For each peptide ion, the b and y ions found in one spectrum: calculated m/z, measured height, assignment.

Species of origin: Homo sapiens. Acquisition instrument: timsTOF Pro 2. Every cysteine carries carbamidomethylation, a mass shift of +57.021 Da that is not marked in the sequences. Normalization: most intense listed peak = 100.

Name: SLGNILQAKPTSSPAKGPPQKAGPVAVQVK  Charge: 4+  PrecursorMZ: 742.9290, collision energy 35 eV
372.188	58 [b4+]
374.240	50 [y3+]
473.308	42 [y4+]
485.272	44 [b5+]
544.345	83 [y5+]
688.406	23 [y14++]
797.488	90 [y8+]
868.525	100 [y9+]
1022.581	52 [y21++]

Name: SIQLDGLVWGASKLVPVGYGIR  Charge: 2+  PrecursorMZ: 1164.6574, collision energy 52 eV
557.293	86 [b5+]
565.309	93 [y5+]
761.430	20 [y7+]
973.583	84 [y9+]
1140.605	20 [b11+]
1316.769	20 [y13+]
1502.848	100 [y14+]

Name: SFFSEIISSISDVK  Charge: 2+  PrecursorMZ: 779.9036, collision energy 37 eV
246.181	57 [y2+]
361.208	95 [y3+]
382.176	38 [b3+]
448.240	43 [y4+]
469.208	49 [b4+]
561.324	63 [y5+]
598.251	73 [b5+]
648.356	100 [y6+]
711.335	71 [b6+]
735.388	70 [y7+]
824.419	54 [b7+]
848.472	35 [y8+]
961.556	52 [y9+]
1090.599	54 [y10+]
1177.631	43 [y11+]
1324.699	87 [y12+]

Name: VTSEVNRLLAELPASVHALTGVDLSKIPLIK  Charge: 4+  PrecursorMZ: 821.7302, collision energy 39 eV
260.197	24 [y2+]
373.281	25 [y3+]
456.318	60 [y8++]
470.334	61 [y4+]
506.793	37 [b9++]
513.832	39 [y9++]
516.266	13 [b5+]
542.311	46 [b10++]
583.418	60 [y5+]
606.833	100 [b11++]
642.400	40 [y12++]
663.375	26 [b12++]
698.942	41 [y13++]
734.461	49 [y14++]
747.420	49 [b14++]
798.545	11 [y7+]
802.990	40 [y15++]
899.495	31 [b8+]
931.559	55 [y18++]
980.086	16 [y19++]
1012.579	48 [b9+]
1026.656	63 [y9+]
1051.584	11 [b20++]
1083.616	60 [b10+]
1136.667	56 [y22++]
1182.746	52 [y11+]
1187.142	13 [b23++]
1212.658	53 [b11+]
1283.793	13 [y12+]
1287.200	28 [b25++]
1325.742	60 [b12+]
1396.877	13 [y13+]
1456.316	24 [b28++]
1467.915	26 [y14+]
1604.973	59 [y15+]

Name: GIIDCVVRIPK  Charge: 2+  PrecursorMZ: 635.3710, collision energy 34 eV
244.166	53 [y2+]
284.197	65 [b3+]
357.250	40 [y3+]
399.224	19 [b4+]
513.351	100 [y4+]
559.254	8 [b5+]
612.419	85 [y5+]
658.323	32 [b6+]
711.488	82 [y6+]
871.518	69 [y7+]
913.492	57 [b8+]
986.545	85 [y8+]
1026.576	15 [b9+]
1099.629	44 [y9+]

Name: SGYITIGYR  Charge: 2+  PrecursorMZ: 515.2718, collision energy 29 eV
308.124	21 [b3+]
395.204	15 [y3+]
508.288	21 [y4+]
522.256	10 [b5+]
609.336	100 [y5+]
722.420	79 [y6+]
885.483	20 [y7+]
942.504	10 [y8+]

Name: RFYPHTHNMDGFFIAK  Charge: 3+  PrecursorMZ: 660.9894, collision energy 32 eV
331.234	19 [y3+]
401.703	26 [b6++]
467.240	44 [b3+]
470.233	39 [b7++]
478.302	24 [y4+]
527.254	51 [b8++]
564.293	8 [b4+]
590.284	100 [y10++]
592.775	22 [b9++]
640.808	15 [y11++]
650.288	21 [b10++]
678.799	8 [b11++]
682.392	38 [y6+]
701.352	22 [b5+]
709.338	43 [y12++]
752.333	22 [b12++]
802.399	14 [b6+]
825.867	38 [b13++]
882.409	15 [b14++]
1042.503	15 [y9+]
1179.562	7 [y10+]
1280.609	12 [y11+]

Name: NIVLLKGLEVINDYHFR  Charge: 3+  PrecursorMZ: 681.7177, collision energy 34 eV
228.134	43 [b2+]
311.658	26 [y4++]
327.203	100 [b3+]
440.287	31 [b4+]
532.270	48 [y8++]
553.371	51 [b5+]
596.791	15 [y9++]
622.310	51 [y4+]
681.844	43 [y11++]
737.337	67 [y5+]
738.487	64 [b7+]
745.891	30 [y12++]
802.433	56 [y13++]
851.379	83 [y6+]
861.483	14 [b15++]
908.509	12 [y15++]
964.464	31 [y7+]
980.614	56 [b9+]
1063.532	50 [y8+]
1192.575	27 [y9+]
1362.680	15 [y11+]
1421.836	12 [b13+]

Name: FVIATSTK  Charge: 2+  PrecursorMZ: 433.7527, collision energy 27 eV
248.160	14 [y2+]
335.193	9 [y3+]
436.240	12 [y4+]
507.277	41 [y5+]
620.361	100 [y6+]
719.430	3 [y7+]

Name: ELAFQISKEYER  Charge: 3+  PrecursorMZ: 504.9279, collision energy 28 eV
304.162	88 [y2+]
314.171	62 [b3+]
362.685	47 [y5++]
406.201	43 [y6++]
462.743	82 [y7++]
467.225	97 [y3+]
526.772	31 [y8++]
596.267	100 [y4+]
600.306	37 [y9++]
635.825	22 [y10++]
692.367	28 [y11++]
724.362	25 [y5+]
811.394	73 [y6+]
924.479	57 [y7+]
1052.537	11 [y8+]